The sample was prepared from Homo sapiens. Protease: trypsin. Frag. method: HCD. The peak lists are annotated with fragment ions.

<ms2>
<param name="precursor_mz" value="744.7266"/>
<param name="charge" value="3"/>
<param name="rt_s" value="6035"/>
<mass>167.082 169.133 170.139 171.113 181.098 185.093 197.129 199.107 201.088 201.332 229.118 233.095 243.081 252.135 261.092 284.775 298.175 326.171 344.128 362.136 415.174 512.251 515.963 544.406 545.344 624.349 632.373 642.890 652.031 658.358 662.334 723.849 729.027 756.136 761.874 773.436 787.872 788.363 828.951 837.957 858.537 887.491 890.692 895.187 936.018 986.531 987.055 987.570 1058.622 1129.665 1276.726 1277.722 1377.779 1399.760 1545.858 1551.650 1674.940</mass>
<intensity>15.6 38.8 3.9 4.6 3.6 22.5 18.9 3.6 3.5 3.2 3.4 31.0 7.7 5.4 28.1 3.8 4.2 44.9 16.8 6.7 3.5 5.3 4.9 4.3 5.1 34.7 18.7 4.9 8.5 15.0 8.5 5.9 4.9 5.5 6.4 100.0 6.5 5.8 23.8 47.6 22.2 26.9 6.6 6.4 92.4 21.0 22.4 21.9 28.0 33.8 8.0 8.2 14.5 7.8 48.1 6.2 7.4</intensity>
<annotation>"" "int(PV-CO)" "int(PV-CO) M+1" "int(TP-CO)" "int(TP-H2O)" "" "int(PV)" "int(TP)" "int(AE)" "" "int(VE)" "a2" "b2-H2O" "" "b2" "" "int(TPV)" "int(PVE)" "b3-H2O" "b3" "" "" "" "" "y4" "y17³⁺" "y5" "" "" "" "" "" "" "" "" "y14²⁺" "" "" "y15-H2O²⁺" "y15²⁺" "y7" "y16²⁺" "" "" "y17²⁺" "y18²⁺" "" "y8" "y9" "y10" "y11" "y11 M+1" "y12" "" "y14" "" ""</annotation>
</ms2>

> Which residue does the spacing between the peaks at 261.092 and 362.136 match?
A gap of 101.044 fits threonine (T), residue mass 101.048.

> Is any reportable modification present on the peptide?
No, none.

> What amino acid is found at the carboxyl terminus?
Residue: lysine (K).

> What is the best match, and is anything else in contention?
  EMTPVEPATFAAELISRLEK	0.99